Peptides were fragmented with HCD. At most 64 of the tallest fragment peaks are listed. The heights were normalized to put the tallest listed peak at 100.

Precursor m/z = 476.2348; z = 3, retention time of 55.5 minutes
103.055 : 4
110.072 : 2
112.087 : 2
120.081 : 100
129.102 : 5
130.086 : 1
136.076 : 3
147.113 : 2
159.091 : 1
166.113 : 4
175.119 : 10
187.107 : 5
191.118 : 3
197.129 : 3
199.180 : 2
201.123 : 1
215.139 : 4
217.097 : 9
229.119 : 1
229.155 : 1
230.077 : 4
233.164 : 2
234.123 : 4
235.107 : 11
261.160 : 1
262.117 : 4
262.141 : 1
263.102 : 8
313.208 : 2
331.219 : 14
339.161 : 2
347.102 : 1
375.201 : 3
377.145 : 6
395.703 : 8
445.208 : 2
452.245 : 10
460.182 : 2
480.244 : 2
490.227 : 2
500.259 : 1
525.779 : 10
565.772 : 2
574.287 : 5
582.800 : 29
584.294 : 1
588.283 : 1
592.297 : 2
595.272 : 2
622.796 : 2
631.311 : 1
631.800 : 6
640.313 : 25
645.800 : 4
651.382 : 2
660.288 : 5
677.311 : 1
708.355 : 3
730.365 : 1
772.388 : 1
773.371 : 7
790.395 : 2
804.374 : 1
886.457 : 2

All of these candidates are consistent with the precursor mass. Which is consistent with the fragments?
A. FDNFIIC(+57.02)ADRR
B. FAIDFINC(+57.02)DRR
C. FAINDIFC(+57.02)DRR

Best fit: A

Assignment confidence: secure
Assignments: 175.119 y1, 331.219 y2, 166.113 y2 2+, 677.311 y5, 339.161 y5 2+, 790.395 y6, 395.703 y6 2+, 452.245 y7 2+, 525.779 y8 2+, 582.800 y9 2+, 640.313 y10 2+, 263.102 b2, 377.145 b3, 313.208 y2-H2O, 500.259 y4-NH3, 660.288 y5-NH3, 772.388 y6-H2O, 773.371 y6-NH3, 886.457 y7-NH3, 574.287 y9-NH3 2+, 631.311 y10-H2O 2+, 631.800 y10-NH3 2+, 235.107 a2, 230.077 int(DN), 233.164 int(FI-CO), 234.123 int(NF-CO), 261.160 int(FI), 262.117 int(NF), 347.102 int(C(+57.02)AD), 375.201 int(NFI), 490.227 int(DNFI), 112.087 imm. R-NH3, 120.081 imm. F